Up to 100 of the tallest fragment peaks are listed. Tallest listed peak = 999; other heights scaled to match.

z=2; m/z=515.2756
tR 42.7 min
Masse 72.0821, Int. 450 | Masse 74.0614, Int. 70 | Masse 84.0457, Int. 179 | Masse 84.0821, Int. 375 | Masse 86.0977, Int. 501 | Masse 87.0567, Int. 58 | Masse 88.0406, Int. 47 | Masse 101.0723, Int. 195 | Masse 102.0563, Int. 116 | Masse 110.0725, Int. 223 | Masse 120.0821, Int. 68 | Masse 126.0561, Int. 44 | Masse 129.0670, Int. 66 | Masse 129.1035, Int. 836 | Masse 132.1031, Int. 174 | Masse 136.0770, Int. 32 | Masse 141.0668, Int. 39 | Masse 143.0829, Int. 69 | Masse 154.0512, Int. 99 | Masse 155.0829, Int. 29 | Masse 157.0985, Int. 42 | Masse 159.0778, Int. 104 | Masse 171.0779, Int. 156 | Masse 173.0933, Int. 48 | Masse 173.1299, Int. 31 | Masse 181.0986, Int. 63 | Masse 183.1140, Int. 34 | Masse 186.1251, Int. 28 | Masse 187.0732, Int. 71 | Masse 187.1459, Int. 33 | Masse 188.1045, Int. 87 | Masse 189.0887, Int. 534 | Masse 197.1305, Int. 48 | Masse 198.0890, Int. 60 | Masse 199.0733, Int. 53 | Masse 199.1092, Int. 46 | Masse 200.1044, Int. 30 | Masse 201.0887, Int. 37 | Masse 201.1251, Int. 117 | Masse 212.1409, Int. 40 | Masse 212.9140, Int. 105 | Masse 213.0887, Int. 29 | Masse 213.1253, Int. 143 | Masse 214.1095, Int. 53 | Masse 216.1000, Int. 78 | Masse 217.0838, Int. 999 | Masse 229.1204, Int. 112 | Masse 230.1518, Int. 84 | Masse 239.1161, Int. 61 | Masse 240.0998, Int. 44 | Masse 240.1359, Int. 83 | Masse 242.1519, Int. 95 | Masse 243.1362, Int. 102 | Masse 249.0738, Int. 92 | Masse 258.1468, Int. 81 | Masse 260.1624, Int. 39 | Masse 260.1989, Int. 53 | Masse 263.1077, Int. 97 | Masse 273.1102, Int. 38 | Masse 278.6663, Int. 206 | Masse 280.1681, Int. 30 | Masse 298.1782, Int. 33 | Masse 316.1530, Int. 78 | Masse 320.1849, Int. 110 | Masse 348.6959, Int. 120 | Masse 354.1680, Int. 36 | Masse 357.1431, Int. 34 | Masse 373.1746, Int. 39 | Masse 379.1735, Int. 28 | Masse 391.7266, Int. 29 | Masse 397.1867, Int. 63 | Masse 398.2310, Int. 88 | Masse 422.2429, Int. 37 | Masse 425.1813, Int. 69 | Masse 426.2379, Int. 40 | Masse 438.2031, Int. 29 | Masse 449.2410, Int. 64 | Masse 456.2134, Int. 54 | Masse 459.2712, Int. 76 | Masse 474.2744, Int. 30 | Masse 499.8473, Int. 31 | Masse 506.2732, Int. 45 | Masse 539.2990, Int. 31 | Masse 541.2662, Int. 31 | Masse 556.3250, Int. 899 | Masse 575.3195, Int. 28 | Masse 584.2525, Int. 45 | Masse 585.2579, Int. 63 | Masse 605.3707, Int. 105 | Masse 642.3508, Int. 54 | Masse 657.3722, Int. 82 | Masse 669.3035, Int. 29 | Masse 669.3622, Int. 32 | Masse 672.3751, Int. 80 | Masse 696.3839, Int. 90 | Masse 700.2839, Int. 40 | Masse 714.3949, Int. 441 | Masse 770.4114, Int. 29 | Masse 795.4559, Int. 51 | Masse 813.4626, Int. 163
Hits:
- SEVGTPGGRGL, 99%
Modifications: none
Theoretical neutral mass: 1028.5251 Da
Precursor error: +11.2 ppm
Explained intensity: 63%
From protein: DNA-binding protein inhibitor ID-1 (ID1, P41134)
Residues: 113-123
Taxon: Homo sapiens
Residues the ladder does not order: S1-E2, G7-G10
Peak identities:
ion	m/z
b2+	217.08
y6+	556.33
int VG-CO	129.10
a2+	189.09
immonium L/I	86.10
immonium V	72.08
y8+	714.39
y6++	278.67
immonium E-H2O	84.05
y1+	132.10
y9+	813.46
y8-H2O++	348.70
int EV-CO	201.13
immonium E	102.06
int EV	229.12
y7-H2O++	320.18
int GT	159.08
y8-H2O+	696.38
y9-H2O++	398.23
int VGT-H2O	240.14
y7+	657.37
int VGT	258.15
b3+	316.15
y5+	459.27
immonium T	74.06
int TP-H2O	181.10
b5-H2O+	456.21
b2-H2O+	199.07
y9-H2O+	795.46
int TP	199.11
prec-H2O++	506.27
int VG	157.10
b4+	373.17
int GT-H2O	141.07
y6-NH3+	539.30
int PG	155.08

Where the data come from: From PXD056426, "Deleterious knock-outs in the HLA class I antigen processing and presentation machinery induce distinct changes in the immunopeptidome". The sample was obtained from Homo sapiens. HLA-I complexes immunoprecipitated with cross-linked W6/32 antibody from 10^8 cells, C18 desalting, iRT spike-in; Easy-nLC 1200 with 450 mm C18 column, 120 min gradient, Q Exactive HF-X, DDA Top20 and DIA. Protease digestion: not performed. The peptide ions were fragmented by HCD.